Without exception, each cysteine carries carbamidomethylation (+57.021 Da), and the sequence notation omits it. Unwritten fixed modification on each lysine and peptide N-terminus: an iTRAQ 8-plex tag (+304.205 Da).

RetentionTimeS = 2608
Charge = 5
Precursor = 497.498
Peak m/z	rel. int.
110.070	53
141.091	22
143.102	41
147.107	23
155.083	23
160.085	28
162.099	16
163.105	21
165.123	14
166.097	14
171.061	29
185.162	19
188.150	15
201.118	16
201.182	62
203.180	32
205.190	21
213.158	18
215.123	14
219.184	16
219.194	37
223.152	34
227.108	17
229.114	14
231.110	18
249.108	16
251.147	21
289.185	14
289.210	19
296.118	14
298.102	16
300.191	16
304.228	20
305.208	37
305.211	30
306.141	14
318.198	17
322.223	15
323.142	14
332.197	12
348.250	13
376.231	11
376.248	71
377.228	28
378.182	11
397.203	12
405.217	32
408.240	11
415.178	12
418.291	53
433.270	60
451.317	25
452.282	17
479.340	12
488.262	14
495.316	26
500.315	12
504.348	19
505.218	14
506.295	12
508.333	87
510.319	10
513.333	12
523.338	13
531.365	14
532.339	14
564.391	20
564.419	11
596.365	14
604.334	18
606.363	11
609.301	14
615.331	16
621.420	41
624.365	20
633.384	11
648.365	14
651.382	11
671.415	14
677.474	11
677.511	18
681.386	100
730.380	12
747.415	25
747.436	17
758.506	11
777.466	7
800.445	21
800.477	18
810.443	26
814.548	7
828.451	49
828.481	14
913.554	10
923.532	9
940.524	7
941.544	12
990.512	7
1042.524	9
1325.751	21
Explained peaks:
110.070  immonium H
305.211  cleaved tag
433.270  b1
451.317  y1
500.315  y6^2
504.348  a2
532.339  b2
564.391  y2
633.384  b3
651.382  y15^3
677.474  y3
747.436  b4
814.548  y4
Best hit: QVTNPESVLVIGQHILK, probability 0.90
Mods: only the fixed ones; Chemical formula: C98[13C]14H191N29[15N]2O31; Share of listed intensity explained: 14%; Cleavages seen: 9 of 16; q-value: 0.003; Protein's organism: Mus musculus; Precursor neutral mass: 2482.454 Da; Stretches of unproven order: P5-I11, G12-Q13

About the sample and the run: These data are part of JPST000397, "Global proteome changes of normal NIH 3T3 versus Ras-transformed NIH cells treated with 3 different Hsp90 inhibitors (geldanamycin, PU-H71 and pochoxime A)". Origin (species): Mus musculus. The sample: material: cultured fibroblast cells; time: 24 h treatment; medium: DMEM with 10% fetal bovine serum; mixed in run: normal NIH-3T3 and Ras-transformed NIH-3T3 cells treated with vehicle (DMSO), geldanamycin, PU-H71 or pochoxime A. The enzyme used for digestion was trypsin. Spectra were acquired on TripleTOF 5600.